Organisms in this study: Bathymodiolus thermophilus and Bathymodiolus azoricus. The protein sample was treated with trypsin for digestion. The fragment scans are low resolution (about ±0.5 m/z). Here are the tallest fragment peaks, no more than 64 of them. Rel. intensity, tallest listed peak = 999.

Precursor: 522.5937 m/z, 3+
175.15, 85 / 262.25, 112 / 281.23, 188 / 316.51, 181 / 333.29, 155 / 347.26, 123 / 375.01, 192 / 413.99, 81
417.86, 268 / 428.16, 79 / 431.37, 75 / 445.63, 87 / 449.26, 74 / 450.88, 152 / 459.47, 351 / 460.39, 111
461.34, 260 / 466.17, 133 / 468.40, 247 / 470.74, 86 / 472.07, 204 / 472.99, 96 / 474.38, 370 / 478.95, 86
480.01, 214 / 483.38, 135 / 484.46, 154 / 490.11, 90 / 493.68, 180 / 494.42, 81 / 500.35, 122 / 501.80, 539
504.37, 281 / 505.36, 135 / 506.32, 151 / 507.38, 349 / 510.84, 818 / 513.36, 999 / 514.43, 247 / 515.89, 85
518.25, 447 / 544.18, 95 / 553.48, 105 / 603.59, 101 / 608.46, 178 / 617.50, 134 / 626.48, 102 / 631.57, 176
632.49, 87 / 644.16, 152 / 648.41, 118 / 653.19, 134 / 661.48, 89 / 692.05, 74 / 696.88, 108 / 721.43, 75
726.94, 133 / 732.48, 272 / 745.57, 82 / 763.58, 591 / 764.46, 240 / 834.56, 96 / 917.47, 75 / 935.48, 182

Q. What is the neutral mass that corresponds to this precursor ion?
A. It comes to 1564.759 Da, via (m/z − 1.00728) × 3.

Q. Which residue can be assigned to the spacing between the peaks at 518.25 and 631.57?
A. The distance between the peaks is 113.32, which fits the residue mass of leucine or isoleucine (L/I), 113.08.

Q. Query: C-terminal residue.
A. Arginine, written R.

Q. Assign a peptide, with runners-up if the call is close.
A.
1. LNDHQPETIGQASR: 99%

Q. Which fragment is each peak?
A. {"y5": 518.25, "b8-H2O^2": 459.47, "y7": 732.48, "b7^2": 417.86, "y4": 461.34, "b8^2": 468.40, "y9^2": 480.01, "b8": 935.48, "b5 or b11-H2O^2": 608.46, "y6": 631.57, "y3": 333.29, "b11^2": 617.50, "b12^2": 653.19, "y13^2": 726.94, "y5-H2O": 500.35, "y2": 262.25, "b10^2": 553.48, "b7": 834.56, "y6 13C": 632.49, "y1": 175.15, "y8^2": 431.37, "b8-H2O": 917.47}

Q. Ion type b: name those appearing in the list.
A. b7, b8, b10, b11 and b12.

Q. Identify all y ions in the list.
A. y1, y2, y3, y4, y5, y6, y7, y8, y9 and y13.

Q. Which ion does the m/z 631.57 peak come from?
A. The peak at m/z 631.57 is the ion y6, which here means the last 6 residues (IGQASR), charge 1+.

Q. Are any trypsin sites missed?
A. No missed cleavages.